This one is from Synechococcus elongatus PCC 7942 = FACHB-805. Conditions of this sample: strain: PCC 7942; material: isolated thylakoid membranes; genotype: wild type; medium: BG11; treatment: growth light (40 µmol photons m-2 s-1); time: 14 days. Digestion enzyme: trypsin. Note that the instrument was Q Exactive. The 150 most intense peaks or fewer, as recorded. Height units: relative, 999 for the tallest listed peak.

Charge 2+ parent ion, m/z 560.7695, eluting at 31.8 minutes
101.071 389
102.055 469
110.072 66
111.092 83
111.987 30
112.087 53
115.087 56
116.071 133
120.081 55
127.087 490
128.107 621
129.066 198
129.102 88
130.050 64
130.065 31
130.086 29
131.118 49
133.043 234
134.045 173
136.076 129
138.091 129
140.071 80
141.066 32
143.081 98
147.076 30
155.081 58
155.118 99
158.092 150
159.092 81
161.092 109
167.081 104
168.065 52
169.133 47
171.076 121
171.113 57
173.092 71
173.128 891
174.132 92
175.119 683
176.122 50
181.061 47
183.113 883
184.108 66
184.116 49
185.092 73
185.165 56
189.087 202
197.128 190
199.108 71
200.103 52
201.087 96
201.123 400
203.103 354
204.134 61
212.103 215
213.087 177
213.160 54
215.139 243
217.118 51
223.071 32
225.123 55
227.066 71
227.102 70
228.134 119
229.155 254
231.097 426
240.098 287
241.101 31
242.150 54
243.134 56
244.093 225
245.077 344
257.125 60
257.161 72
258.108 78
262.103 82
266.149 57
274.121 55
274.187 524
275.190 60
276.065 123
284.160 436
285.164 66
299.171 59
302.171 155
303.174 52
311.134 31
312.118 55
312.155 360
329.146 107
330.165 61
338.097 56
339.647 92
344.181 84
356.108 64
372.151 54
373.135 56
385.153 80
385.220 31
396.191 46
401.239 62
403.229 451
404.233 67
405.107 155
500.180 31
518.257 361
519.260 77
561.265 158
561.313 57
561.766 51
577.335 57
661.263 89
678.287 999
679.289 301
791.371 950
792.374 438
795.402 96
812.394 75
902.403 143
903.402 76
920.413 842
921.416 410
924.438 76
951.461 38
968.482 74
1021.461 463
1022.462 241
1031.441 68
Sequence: VTELC[Carbamidomethyl]DEVR, probability 99%
PTMs: carbamidomethylation on C5 | Chemical formula: C45H77N13O18S | Explained intensity: 62% | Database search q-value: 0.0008 | Species: Synechococcus elongatus | Observed mass: 1119.524 Da | Specificity: one end was not made by the enzyme | Residues whose order the peaks leave open: none
Annotated peaks: 678.29 (y5) | 791.37 (y6) | 173.13 (a2) | 183.11 (b2-H2O) | 920.41 (y7) | 175.12 (y1) | 274.19 (y2) | 102.06 (E immonium) | 1021.46 (y8) | 403.23 (y3) | 792.37 (y6 isotope) | 231.10 (internal-TE) | 921.42 (y7 isotope) | 201.12 (b2) | 518.26 (y4) | 312.16 (b3-H2O) | 203.10 (internal-TE-CO) | 245.08 (internal-DE) | 679.29 (y5 isotope) | 215.14 (internal-EL-CO) | 1022.46 (y8 isotope) | 133.04 (C(cam) immonium) | 213.09 (internal-TE-H2O) | 405.11 (internal-C[Carbamidomethyl]DE) | 302.17 (a3) | 158.09 (y1-NH3) | 902.40 (y7-H2O) | 276.07 (internal-C[Carbamidomethyl]D) | 174.13 (a2 isotope) | 339.65 (y5 2+) | 661.26 (y5-NH3) | 344.18 (internal-TEL) | 519.26 (y4 isotope) | 903.40 (y7-H2O isotope) | 257.16 (y2-NH3) | 227.07 (internal-DE-H2O) | 404.23 (y3 isotope) | 330.17 (b3) | 275.19 (y2 isotope) | 243.13 (internal-EL) | 225.12 (internal-EL-H2O) | 274.12 (internal-LC[Carbamidomethyl]) | 112.09 (R-NH3 immonium) | 303.17 (a3 isotope) | 176.12 (y1 isotope) | 184.12 (b2-H2O isotope) | 396.19 (y6 2+) | 385.22 (y3-H2O)